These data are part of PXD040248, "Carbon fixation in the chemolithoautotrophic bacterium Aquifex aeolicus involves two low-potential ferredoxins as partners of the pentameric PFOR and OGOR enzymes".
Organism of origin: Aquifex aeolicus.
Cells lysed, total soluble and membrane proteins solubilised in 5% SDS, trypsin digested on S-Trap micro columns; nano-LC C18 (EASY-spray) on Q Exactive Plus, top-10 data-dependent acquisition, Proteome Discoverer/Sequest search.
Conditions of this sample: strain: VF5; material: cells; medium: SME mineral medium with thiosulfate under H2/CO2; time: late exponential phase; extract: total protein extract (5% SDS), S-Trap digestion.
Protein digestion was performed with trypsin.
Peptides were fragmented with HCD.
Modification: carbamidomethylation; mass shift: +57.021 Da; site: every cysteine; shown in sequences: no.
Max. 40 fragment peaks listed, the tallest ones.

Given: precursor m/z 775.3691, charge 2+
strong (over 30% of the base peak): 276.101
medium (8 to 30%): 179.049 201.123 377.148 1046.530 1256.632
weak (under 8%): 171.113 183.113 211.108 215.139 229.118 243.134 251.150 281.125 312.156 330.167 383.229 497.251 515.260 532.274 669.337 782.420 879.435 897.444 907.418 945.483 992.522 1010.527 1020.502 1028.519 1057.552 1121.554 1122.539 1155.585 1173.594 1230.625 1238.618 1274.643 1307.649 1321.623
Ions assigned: 179.049 is y1 | 276.101 is y2 | 377.148 is y3 | 1321.623 is y11 | 229.118 is b2 | 897.444 is b8 | 1010.527 is b9 | 1173.594 is b10 | 1274.643 is b11 | 211.108 is b2-H2O | 879.435 is b8-H2O | 992.522 is b9-H2O | 1155.585 is b10-H2O | 1256.632 is b11-H2O | 201.123 is a2 | 251.150 is int(IH) | 515.260 is int(TYIH)
Peptide call: EVGPTYIHLYTPC (prob. 99%)
Mods: only the fixed ones; Calculated mass: 1548.7283 Da; Mass error: -3.0 ppm; Explained intensity: 68%; Backbone bonds with an ion: 6 of 12; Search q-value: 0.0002; From protein: Ferredoxin oxidoreductase beta subunit (forB1, O67255); Location: 228-240; Protein's organism: Aquifex aeolicus; Specificity: one end was not made by the enzyme